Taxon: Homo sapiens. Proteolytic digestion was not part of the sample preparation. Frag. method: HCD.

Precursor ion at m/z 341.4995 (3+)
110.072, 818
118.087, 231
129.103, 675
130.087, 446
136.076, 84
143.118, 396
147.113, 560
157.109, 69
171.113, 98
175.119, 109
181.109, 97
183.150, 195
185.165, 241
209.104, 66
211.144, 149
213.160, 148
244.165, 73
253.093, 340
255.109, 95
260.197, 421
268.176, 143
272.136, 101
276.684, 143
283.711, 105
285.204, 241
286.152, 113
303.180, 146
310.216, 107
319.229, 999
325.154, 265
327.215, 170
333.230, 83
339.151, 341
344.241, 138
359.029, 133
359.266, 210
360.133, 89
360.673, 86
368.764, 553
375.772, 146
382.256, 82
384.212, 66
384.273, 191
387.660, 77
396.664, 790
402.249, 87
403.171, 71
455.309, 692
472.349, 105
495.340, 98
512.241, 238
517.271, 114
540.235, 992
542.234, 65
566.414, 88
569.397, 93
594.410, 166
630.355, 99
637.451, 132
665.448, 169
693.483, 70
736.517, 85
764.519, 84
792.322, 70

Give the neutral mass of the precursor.
1021.477 Da, calculated as (m/z − 1.00728) × 3.

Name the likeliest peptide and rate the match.
DRMHHDIV (prob. 0.99)

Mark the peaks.
110.07,Imm-H
118.09,y1
213.16,y2-18
255.11,b2-17
272.14,b2
339.15,b5^2
387.66,b6-18^2
396.66,b6^2
512.24,a4
540.24,b4
792.32,b6
Likely interfering peptide: AVRKPIVLK/3 at m/z 341.91, with y1 147.11, b2 171.11, y2 260.20, b3 327.22, y3 359.27, b4 455.31, y4 472.35, b6 665.45, b7 764.52